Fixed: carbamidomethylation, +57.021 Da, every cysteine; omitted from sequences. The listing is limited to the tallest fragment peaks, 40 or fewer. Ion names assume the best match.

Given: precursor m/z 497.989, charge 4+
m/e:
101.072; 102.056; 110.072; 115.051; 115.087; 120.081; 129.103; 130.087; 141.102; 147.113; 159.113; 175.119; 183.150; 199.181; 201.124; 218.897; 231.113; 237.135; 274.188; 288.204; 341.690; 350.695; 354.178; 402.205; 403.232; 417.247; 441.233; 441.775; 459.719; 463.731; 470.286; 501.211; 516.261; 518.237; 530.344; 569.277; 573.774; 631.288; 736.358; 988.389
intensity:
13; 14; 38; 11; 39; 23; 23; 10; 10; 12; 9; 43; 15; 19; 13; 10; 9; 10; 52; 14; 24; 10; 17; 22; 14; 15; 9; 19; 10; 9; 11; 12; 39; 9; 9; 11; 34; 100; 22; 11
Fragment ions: y10++ at 631.288, y2+ at 274.188, y1+ at 175.119, y8++ at 516.261, y9++ at 573.774, y6++ at 402.205, b2-NH3+ at 354.178, E immonium at 102.056, y3+ at 403.232, a1+ at 101.072, b3-NH3+ at 501.211, y7++ at 459.719, b3+ at 518.237
Likeliest peptide: QK[+114.0429]M[+15.9949]PLDDLDREDEVR (almost certain, 99%)
Modified residues: a diglycine remnant of ubiquitin on K2 and oxidation on M3
Molecular formula: C80H133N25O32S
Cleavages seen: 9 of 14
Organism: Homo sapiens
Observed mass: 1987.927 Da

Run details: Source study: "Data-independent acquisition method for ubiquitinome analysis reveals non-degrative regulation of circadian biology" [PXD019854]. The sample originates from Homo sapiens. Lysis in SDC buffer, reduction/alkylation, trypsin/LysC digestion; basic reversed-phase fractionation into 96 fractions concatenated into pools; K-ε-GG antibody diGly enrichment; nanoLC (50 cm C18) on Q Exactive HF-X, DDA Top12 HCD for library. Sample conditions: strain: U2OS; material: cells; treatment: MG132 (proteasome inhibitor); dose: 10 µM; time: 4 h; medium: DMEM with 10% fetal bovine serum; extract: diGly (K-ε-GG) antibody enrichment; fraction: pool P2. The protein sample was treated with trypsin for digestion. Tandem mass spectra were obtained by HCD.